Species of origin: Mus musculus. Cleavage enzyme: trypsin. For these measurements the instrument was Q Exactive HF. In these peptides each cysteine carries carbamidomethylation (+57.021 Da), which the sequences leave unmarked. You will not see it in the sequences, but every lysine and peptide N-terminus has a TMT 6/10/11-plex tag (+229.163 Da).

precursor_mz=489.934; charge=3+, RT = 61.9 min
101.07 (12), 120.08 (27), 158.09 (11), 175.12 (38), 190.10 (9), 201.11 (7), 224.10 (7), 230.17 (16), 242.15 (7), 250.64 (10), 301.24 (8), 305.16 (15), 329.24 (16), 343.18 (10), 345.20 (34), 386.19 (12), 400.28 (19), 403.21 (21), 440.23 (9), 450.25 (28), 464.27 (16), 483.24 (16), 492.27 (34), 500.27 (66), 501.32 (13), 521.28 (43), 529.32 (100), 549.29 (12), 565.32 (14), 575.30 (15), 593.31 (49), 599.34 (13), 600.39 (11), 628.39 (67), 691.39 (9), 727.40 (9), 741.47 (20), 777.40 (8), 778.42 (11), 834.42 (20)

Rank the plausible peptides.
  DFTPSGIAGAFR: 99%

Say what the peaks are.
120.08 [imm(F)], 158.09 [y1-NH3], 175.12 [y1], 230.17 [whole tag], 242.15 [internal-GIA], 305.16 [y2-NH3], 345.20 [b1], 450.25 [y4], 464.27 [a2], 492.27 [b2], 521.28 [y5], 565.32 [a3], 575.30 [b3-H2O], 593.31 [b3], 691.39 [y7], 777.40 [b5], 778.42 [y8], 834.42 [b6]
Likely also present: VAEVLQVPPMR/3 at m/z 489.96, with 400.28 [b2], 403.21 [y3], 500.27 [y4], 529.32 [b3], 599.34 [y5], 628.39 [b4], 727.40 [y6], 741.47 [b5]